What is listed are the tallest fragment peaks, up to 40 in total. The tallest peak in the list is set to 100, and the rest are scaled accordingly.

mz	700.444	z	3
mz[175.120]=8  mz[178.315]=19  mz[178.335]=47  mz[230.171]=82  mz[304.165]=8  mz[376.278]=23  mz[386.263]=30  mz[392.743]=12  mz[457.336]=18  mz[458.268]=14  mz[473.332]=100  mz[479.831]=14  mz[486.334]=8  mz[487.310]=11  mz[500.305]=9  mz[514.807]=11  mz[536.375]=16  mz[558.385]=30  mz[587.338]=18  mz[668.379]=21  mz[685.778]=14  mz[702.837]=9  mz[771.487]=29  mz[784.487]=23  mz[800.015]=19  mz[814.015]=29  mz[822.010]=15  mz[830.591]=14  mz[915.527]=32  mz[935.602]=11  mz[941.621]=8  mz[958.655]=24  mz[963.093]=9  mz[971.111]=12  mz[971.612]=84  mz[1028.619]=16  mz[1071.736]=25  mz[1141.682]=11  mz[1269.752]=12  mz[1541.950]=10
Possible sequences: {"VK(+229.16)TPEMIIQK(+229.16)PK(+229.16)": 0.99}
Mods: a TMT 6/10/11-plex tag on K2, a TMT 6/10/11-plex tag on K10 and a TMT 6/10/11-plex tag on K12 | Formula: C88[13C]12H174N19[15N]3O23S | Matched intensity: 63% | Backbone bonds with an ion: 9 of 11 | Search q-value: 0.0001 | Source protein: Neuroblast differentiation-associated protein AHNAK (AHNAK, Q09666) | Location: 488-499 | Species: Homo sapiens | Observed mass: 2098.310 Da | Residues the ladder does not order: V1-K2, P4-E5
Fragment assignments:
y1 376.278
y2 473.332
y3 830.591
y4 958.655
y4++ 479.831
y5 1071.736
y5++ 536.375
y9 1541.950
y9++ 771.487
y10++ 822.010
b2 457.336
b3 558.385
b5 784.487
b5++ 392.743
b6 915.527
b6++ 458.268
b7 1028.619
b7++ 514.807
b8 1141.682
b9 1269.752
b10++ 814.015
y4-NH3 941.621
tag ion 230.171

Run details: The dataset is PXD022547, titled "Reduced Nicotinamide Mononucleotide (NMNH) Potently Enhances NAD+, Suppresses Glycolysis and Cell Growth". This one is from Homo sapiens. Conditions of this sample: material: cultured cells. The digest was prepared with trypsin. Mass spectrometer: Orbitrap Fusion Lumos. Fragmentation method: HCD.